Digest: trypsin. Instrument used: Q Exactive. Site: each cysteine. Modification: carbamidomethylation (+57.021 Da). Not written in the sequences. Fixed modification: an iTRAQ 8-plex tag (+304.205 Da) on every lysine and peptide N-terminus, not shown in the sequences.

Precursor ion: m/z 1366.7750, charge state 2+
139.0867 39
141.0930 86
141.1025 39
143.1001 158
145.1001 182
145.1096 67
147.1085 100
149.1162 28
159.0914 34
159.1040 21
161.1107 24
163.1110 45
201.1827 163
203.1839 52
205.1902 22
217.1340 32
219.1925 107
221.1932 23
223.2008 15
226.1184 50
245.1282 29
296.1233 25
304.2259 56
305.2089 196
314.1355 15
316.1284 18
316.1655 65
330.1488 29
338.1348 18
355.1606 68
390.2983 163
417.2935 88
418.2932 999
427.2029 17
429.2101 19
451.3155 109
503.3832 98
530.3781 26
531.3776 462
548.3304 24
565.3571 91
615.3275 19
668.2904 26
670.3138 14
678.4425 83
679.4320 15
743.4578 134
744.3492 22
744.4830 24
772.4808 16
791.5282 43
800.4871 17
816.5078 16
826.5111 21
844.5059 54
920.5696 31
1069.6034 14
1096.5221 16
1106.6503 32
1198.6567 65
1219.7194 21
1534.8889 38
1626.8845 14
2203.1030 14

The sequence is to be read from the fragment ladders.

Precursor record: m/z 1366.7750 | charge 2+ | neutral mass 2731.535 Da.

With water plus a proton (19.018) as the starting point, the y ladder from the C-terminus reads:
y1 451.3155: +432.2977 = K(+304.21)
y2 565.3571: +114.0416 = N
y3 678.4425: +113.0854 = L/I
y4 791.5282: +113.0857 = L/I
y5 920.5696: +129.0414 = E
y6 1106.6503: +186.0807 = W
y7 1219.7194: +113.0691 = L/I
y? 1534.8889: +315.1695 = a gap that this step does not resolve
Between the last y ion and the whole peptide (MH+): 1197.65 = a gap that this step does not resolve

b ladder as read from the N-terminus, with a proton (1.007) as the base:
b1 418.2932: +417.2859 = L/I with the terminal +304.21
b2 531.3776: +113.0844 = L/I
b4 743.4578: +212.0802 = a gap (could be D + P, in either order)
b5 844.5059: +101.0481 = T
b7 1069.6034: +225.0975 = a gap (could be P + Q, in either order)
b8 1198.6567: +129.0533 = E
b? 1626.8845: +428.2278 = a gap that this step does not resolve

Putting the steps together: LL{212.0802}T{225.0975}E{315.1695}LWELLNK. This is not a full sequence. Each L may be isoleucine.

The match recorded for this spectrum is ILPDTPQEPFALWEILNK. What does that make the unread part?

PD accounts for the 212.0802 gap (calc. 212.080).
PQ accounts for the 225.0975 gap (calc. 225.111).
PFA accounts for the 315.1695 gap (calc. 315.158).
Its calculated mass is 2731.541 Da, and the precursor gives 2731.535.

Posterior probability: 99%
Identified fragments:
- imm. W, 159.0914
- int. PF-CO, 217.1340
- int. PQ, 226.1184
- int. PF, 245.1282
- int. PDT-H2O, 296.1233
- intact tag, 305.2089
- int. PDT, 314.1355
- int. WE, 316.1284
- int. PFA, 316.1655
- int. PQE, 355.1606
- a1, 390.2983
- b1, 418.2932
- int. LWE, 429.2101
- y1, 451.3155
- a2, 503.3832
- b2, 531.3776
- y2-NH3, 548.3304
- y2, 565.3571
- int. PFALW, 615.3275
- int. PDTPQE, 668.2904
- int. PQEPFA, 670.3138
- y3, 678.4425
- b4, 743.4578
- y4, 791.5282
- a5, 816.5078
- b5, 844.5059
- y5, 920.5696
- b7, 1069.6034
- y6, 1106.6503
- b8, 1198.6567
- y7, 1219.7194
- y10, 1534.8889
- b12, 1626.8845